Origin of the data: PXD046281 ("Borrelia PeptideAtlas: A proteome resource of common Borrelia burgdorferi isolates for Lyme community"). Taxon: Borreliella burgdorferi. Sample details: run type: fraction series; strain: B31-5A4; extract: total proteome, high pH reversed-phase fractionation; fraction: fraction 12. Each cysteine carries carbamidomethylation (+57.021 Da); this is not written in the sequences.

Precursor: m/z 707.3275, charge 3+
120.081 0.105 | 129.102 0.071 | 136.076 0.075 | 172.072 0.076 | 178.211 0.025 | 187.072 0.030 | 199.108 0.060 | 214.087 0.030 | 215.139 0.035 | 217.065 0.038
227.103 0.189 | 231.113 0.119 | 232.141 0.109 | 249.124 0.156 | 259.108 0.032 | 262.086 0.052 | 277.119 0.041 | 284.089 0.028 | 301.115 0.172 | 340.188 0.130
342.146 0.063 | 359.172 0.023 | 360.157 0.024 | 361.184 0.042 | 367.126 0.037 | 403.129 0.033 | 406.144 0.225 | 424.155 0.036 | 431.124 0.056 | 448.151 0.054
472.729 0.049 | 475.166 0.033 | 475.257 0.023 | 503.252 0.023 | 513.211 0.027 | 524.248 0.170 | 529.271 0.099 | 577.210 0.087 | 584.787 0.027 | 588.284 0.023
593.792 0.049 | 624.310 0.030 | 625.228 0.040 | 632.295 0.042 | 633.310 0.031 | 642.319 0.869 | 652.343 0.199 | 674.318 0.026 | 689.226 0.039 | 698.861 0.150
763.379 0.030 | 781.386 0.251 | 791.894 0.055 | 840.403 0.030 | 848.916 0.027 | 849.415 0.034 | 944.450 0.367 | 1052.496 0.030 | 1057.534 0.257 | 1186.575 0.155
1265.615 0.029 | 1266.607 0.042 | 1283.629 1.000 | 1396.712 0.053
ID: EFM(ox)NGEIPELYEKYEGR
Certainty: 0.99
Elemental formula: C94H138N22O32S; Error: +1.8 ppm; Bond coverage: 14 of 16; Order not shown by the fragments: E1-F2, G16-R17
Assignments: 120.081 (immonium F) | 136.076 (immonium Y) | 172.072 (internal NG) | 187.072 (internal GE) | 199.108 (internal PE-CO) | 227.103 (internal PE) | 232.141 (y2) | 249.124 (a2) | 259.108 (b2-H2O) | 262.086 (internal M(ox)N) | 277.119 (b2) | 301.115 (internal NGE) | 340.188 (internal EIP) | 360.157 (b3-CH4SO) | 361.184 (y3) | 406.144 (b3-H2O) | 424.155 (b3) | 448.151 (internal M(ox)NGE) | 472.729 (y7^2+) | 503.252 (internal PELY) | 524.248 (y4) | 529.271 (y8^2+) | 577.210 (b5-H2O) | 584.787 (y9-H2O^2+) | 593.792 (y9^2+) | 632.295 (internal PELYE) | 633.310 (y10-H2O^2+) | 642.319 (y10^2+) | 652.343 (y5) | 698.861 (y11^2+) | 763.379 (y12^2+) | 781.386 (y6) | 791.894 (y13^2+) | 840.403 (y14-NH3^2+) | 848.916 (y14^2+) | 849.415 (y14^2+ isotope) | 944.450 (y7) | 1057.534 (y8) | 1186.575 (y9) | 1265.615 (y10-H2O) | 1266.607 (y10-NH3) | 1283.629 (y10) | 1396.712 (y11)